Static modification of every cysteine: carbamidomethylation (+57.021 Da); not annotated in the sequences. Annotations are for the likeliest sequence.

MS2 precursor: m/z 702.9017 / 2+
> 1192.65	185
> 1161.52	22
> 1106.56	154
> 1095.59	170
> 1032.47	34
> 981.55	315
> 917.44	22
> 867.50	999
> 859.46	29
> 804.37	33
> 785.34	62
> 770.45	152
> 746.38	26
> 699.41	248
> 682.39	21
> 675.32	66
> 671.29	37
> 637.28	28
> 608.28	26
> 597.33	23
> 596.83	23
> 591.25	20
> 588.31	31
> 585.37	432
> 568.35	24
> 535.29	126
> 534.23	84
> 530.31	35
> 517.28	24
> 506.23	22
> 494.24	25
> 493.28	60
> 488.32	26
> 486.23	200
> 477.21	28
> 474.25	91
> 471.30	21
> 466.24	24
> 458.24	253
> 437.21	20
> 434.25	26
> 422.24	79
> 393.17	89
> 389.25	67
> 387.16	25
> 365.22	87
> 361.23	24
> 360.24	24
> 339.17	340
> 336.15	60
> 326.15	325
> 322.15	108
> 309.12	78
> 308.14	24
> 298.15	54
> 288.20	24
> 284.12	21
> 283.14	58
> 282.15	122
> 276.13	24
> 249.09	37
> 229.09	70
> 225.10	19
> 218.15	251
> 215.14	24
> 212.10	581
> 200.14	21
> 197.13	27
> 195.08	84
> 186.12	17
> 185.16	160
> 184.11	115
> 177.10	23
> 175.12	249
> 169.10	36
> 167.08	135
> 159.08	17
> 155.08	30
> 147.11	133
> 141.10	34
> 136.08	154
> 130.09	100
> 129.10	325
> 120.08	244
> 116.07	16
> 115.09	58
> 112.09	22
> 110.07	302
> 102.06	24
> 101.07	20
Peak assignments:
ion	m/z
y1 +R	175.12
y2 +L	288.20
y3 +T	389.25
y4 +V	488.32
y5 +P	585.37
y6 +N	699.41
y7 +A	770.45
y8 +P	867.50
y8²⁺	434.25
y9 +N	981.55
y10 +N	1095.59
y11 +P	1192.65
y11²⁺	596.83
y4-NH3	471.30
y5-NH3	568.35
y6-NH3	682.39
y11-NH3²⁺	588.31
a2	185.16
internal NPA	283.14
internal PNN	326.15
internal PNNPA	494.24
internal PNNPAN	608.28
immonium R-NH3	112.09
y11²⁺+i	597.33
Candidates:
1. LVPNNPANPVTLR (0.99)
Formula: C62H105N19O18 | Calculated mass: 1403.7885 Da | Mass error: +0.2 ppm | Share of listed intensity explained: 40% | Observed mass: 1403.789 Da | Residues whose order the peaks leave open: L1-V2

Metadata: Organism of origin: Hyphomicrobium sp. MC8b. Conditions of this sample: strain: MC8b; material: cells; medium: mineral minimal medium; time: exponential phase; genome: PRJEB40967. The proteins were cleaved with trypsin. The measurements were made on Q Exactive HF.